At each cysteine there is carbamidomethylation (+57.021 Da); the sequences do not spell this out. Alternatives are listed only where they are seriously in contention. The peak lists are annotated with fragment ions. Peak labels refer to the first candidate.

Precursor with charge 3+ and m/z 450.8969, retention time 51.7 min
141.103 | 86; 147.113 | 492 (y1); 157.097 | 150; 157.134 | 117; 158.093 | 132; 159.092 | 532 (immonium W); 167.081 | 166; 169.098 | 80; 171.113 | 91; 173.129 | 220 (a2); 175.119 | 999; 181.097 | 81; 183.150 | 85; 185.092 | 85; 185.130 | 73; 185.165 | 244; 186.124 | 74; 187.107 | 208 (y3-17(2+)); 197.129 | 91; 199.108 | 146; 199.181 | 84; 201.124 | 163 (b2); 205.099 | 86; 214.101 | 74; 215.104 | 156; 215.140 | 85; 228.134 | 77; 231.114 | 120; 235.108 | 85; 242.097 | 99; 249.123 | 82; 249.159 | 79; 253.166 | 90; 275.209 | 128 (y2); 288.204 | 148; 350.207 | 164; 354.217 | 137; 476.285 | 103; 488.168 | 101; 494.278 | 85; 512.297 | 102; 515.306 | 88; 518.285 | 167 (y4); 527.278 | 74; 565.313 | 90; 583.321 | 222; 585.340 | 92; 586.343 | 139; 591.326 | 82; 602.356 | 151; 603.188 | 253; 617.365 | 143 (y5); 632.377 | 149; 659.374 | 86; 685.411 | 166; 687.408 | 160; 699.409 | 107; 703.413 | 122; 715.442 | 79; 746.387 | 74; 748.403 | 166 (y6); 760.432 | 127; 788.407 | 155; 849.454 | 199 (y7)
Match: ISDWTMVQDKK - 0.99
Formula: C59H95N15O19S
Monoisotopic mass: 1349.6649 Da
Matched intensity: 25%
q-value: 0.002
Protein match: Eukaryotic translation initiation factor 3 subunit D (eIF3-S7, Q0ZB77)
Taxon: Bombyx mori
Measured neutral mass: 1349.669 Da

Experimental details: The sample analysed here came from Bombyx mori. Conditions of this sample: material: whole animal; time: pupa, day 3 post-pupation; stage: pupa. Proteins were cut into peptides with trypsin. Fragmentation by HCD; spectra measured on Orbitrap Exploris 480.